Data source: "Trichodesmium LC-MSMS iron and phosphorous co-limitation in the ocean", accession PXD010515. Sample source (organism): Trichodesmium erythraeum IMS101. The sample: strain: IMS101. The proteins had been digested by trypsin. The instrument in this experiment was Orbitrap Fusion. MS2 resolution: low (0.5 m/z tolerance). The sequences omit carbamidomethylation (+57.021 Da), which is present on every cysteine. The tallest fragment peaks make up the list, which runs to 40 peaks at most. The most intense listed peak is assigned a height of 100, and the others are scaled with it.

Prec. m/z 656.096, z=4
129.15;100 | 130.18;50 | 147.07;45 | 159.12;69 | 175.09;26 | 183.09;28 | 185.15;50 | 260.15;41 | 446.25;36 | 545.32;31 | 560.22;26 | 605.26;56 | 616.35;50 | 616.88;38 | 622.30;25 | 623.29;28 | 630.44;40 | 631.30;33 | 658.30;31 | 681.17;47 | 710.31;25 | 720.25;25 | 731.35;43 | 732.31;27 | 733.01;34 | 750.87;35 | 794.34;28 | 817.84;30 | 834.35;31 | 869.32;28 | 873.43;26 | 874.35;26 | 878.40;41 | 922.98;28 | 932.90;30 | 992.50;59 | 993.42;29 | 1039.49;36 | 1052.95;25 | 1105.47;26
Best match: KITESVVKDEYSHLNFGEVWLK (confidence 99%)
Modifications: none; Explained intensity: 47%; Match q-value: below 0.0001; Protein match: Aldehyde decarbonylase (Tery_2280, Q112R8); Protein positions: 155-176; Neutral mass: 2620.355 Da; Residues the ladder does not order: K1-I2, T3-V6, D9-H13, G17-E18
Explained peaks:
129.15;100 y1-H2O | 130.18;50 ? | 147.07;45 y1 | 159.12;69 W immonium | 175.09;26 ? | 183.09;28 ? | 185.15;50 ? | 260.15;41 y2 | 446.25;36 y3 | 545.32;31 y4 | 560.22;26 ? | 605.26;56 ? | 616.35;50 ? | 616.88;38 ? | 622.30;25 y15^3+ or y10^2+ | 623.29;28 ? | 630.44;40 ? | 631.30;33 ? | 658.30;31 b6 | 681.17;47 ? | 710.31;25 ? | 720.25;25 ? | 731.35;43 y6 | 732.31;27 ? | 733.01;34 ? | 750.87;35 ? | 794.34;28 y20^3+ | 817.84;30 ? | 834.35;31 ? | 869.32;28 y14^2+ | 873.43;26 ? | 874.35;26 ? | 878.40;41 y7 | 922.98;28 ? | 932.90;30 y15^2+ | 992.50;59 y8 | 993.42;29 y8 iso1 | 1039.49;36 b18^2+ | 1052.95;25 ? | 1105.47;26 y9